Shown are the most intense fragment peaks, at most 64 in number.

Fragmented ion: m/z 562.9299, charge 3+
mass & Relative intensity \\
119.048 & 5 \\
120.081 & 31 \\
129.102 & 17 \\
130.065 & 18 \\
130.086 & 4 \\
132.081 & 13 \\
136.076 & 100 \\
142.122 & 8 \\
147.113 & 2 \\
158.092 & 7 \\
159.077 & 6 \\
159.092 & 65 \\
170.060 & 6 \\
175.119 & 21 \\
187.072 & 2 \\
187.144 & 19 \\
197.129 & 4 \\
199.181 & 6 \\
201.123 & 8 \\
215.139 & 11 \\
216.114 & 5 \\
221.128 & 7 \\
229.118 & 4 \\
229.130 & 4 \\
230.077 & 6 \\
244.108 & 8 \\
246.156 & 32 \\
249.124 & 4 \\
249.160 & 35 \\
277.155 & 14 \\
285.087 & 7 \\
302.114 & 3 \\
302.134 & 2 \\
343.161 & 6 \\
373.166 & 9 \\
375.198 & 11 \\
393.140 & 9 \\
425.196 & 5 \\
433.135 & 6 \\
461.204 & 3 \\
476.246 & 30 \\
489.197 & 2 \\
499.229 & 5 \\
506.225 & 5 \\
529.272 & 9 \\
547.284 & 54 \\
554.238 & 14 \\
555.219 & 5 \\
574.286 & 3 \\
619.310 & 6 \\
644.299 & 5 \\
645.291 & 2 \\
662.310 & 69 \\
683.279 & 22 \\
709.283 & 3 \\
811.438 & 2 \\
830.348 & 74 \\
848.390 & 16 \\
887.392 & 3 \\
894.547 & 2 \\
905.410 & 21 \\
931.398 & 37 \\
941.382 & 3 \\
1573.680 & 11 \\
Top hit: YLIDNYGWDATEAR, probability 0.99
Formula: C76H107N19O25 | Precursor mass error: -0.4 ppm | Intensity explained: 60% | Cleavages seen: 10 of 13 | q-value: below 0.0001 | Organism: Schistosoma mansoni | Observed mass: 1685.768 Da | Order not fixed by the main ion series: Y1-L2, I3-N5
Identified fragments: 175.12 y_1, 246.16 y_2, 375.20 y_3, 476.25 y_4, 547.28 y_5, 662.31 y_6, 848.39 y_7, 905.41 y_8, 277.16 b_2, 619.31 b_5, 158.09 y_1-NH3, 229.13 y_2-NH3, 529.27 y_5-H2O, 644.30 y_6-H2O, 249.16 a_2, 159.08 internal DA-CO, 187.07 internal DA, 201.12 internal ID-CO, 216.11 internal GW-CO, 229.12 internal ID, 230.08 internal DN, 244.11 internal GW, 302.11 internal WD, 302.13 internal ATE, 343.16 internal IDN, 393.14 internal DNY, 506.23 internal IDNY, 136.08 immonium Y, 159.09 immonium W

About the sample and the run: The biological material was derived from Schistosoma mansoni. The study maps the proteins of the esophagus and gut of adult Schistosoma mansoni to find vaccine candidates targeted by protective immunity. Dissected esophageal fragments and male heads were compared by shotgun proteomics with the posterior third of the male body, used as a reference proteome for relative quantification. Peptides were produced with trypsin as the protease.